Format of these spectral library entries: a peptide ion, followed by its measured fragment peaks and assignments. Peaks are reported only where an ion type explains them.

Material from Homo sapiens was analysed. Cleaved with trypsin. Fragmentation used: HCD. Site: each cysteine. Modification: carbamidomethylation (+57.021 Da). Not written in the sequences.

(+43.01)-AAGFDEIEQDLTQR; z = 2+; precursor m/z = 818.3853
101.071 [0.084] [imm Q];
115.050 [0.260] [b1];
120.081 [1.000] [imm F];
129.065 [0.085] [internal-AG];
158.092 [0.162] [a2];
175.119 [0.551] [y1];
177.102 [0.144] [internal-GF-CO];
186.087 [0.469] [b2];
205.097 [0.079] [internal-GF];
215.139 [0.085] [internal-LT];
243.109 [0.729] [b3];
243.134 [0.102] [internal-EI];
244.093 [0.108] [internal-QD];
245.077 [0.195] [internal-DE];
258.108 [0.072] [internal-EQ];
263.103 [0.178] [internal-FD];
303.177 [0.113] [y2];
320.124 [0.267] [internal-GFD];
355.123 [0.071] [internal-EQD-H2O];
373.138 [0.066] [internal-EQD];
391.162 [0.284] [internal-AGFD];
392.147 [0.079] [internal-FDE];
404.226 [0.222] [y3];
449.164 [0.072] [internal-GFDE];
517.310 [0.438] [y4];
632.337 [0.237] [y5];
760.397 [0.512] [y6];
871.423 [0.127] [y7-H2O];
889.439 [0.896] [y7];
1002.522 [0.378] [y8];
1113.561 [0.095] [y9-H2O];
1131.566 [0.235] [y9];
1246.588 [0.344] [y10]
Estimated probability: 99%